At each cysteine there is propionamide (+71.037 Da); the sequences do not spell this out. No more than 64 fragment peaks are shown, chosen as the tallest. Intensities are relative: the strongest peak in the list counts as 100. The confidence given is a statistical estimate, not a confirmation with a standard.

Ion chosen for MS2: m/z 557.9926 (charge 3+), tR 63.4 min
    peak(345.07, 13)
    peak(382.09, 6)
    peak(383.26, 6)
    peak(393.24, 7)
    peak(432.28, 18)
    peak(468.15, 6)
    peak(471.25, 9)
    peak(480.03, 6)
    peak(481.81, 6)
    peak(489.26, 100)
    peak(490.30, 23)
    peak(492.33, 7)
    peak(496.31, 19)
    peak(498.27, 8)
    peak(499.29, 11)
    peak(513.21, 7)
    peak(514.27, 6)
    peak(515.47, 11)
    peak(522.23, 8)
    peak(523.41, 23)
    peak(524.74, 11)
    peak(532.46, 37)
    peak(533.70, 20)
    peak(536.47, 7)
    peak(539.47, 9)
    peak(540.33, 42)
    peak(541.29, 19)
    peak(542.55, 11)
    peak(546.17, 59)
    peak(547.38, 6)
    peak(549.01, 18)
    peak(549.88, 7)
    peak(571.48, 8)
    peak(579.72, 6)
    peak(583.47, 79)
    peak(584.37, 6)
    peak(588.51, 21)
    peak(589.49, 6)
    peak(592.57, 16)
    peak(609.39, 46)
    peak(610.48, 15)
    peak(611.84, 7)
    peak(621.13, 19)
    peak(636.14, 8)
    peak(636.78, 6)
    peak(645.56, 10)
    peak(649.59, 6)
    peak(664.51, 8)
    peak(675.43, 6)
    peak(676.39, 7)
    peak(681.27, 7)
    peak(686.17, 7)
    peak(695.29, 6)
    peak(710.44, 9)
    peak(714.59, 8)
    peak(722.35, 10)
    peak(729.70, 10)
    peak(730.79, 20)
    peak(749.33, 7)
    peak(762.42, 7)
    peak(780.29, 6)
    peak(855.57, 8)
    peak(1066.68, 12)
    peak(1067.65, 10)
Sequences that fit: {"IGLVLITAESSVGSGLR": "secure"}
Chemical formula: C73H130N20O24 | Precursor mass error: -0.4 ppm | Cleavages seen: 9 of 16 | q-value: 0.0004 | Observed mass: 1670.956 Da | Order not fixed by the main ion series: I1-V4, A8-E9, S11-V12, G15-R17
Annotated peaks: 345.07 -> y3; 432.28 -> y4; 471.25 -> y5-18; 481.81 -> y10^2; 489.26 -> y5; 490.30 -> y5+i; 496.31 -> b5; 499.29 -> b10^2; 523.41 -> y11-18^2; 532.46 -> y11^2; 583.47 -> b12-18^2; 592.57 -> b12^2; 609.39 -> b6; 610.48 -> b6+i; 611.84 -> b13-18^2; 621.13 -> b13^2; 645.56 -> y13^2; 664.51 -> b14^2; 675.43 -> y7; 710.44 -> b7; 762.42 -> y8

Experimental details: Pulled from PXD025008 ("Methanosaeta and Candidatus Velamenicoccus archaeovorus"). The sample: run type: fraction series; organism: Methanosaeta and Candidatus Velamenicoccus archaeovorus (enrichment culture); material: cells; medium: methanogenic medium with limonene as carbon source; fraction: gel slice 01. Protease: trypsin. The measurements used LTQ Orbitrap Velos as the mass spectrometer and CID for fragmentation. Fragment masses are of low resolution, good to about 0.5 m/z.